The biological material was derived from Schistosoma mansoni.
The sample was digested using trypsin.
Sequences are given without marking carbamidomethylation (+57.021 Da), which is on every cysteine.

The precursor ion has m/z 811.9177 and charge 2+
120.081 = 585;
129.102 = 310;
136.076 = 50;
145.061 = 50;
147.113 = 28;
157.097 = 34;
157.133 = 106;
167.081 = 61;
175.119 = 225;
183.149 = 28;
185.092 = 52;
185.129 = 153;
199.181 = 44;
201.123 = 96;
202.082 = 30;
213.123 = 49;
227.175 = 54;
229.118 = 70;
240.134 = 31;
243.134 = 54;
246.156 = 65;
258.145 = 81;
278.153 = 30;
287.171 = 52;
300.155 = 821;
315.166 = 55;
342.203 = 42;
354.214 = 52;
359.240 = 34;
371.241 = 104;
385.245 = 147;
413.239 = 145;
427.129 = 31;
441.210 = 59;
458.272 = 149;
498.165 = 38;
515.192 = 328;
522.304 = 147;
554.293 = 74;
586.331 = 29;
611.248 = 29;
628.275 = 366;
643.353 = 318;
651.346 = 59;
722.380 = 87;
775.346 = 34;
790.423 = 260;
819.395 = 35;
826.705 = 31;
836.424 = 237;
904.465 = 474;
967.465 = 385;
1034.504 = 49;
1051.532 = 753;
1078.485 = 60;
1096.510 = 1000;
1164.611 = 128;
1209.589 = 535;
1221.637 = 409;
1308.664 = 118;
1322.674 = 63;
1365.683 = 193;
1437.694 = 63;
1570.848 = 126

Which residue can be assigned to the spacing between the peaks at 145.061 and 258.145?
Between the peaks lies a gap of 113.084, matching leucine or isoleucine (L/I), for which the residue mass is 113.084.

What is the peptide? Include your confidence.
SGLGSGLFNFGQSPVR
Conf.: 99%
Could also be: nothing close

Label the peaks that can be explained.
[(175.119, "y1"), (371.241, "y3"), (458.272, "y4"), (586.331, "y5"), (643.353, "y6"), (790.423, "y7"), (904.465, "y8"), (1051.532, "y9"), (1164.611, "y10"), (1221.637, "y11"), (1308.664, "y12"), (1365.683, "y13"), (145.061, "b2"), (258.145, "b3"), (315.166, "b4"), (354.214, "y3-NH3"), (1034.504, "y9-NH3"), (240.134, "b3-H2O"), (441.210, "b6-H2O"), (554.293, "b7-H2O"), (287.171, "a4"), (157.097, "int(SP-CO)"), (167.081, "int(SP-H2O)"), (185.092, "int(SP)"), (202.082, "int(GSG)"), (120.081, "F immonium")]
Looks chimeric with: LADLIEMNAEYIAR [z=2] - b2 185.129, y2 246.156, b3 300.155, y3 359.240, b4 413.239, y4 522.304, y5 651.346, y6 722.380, y7 836.424, y8 967.465, y9 1096.510, y10 1209.589, y11 1322.674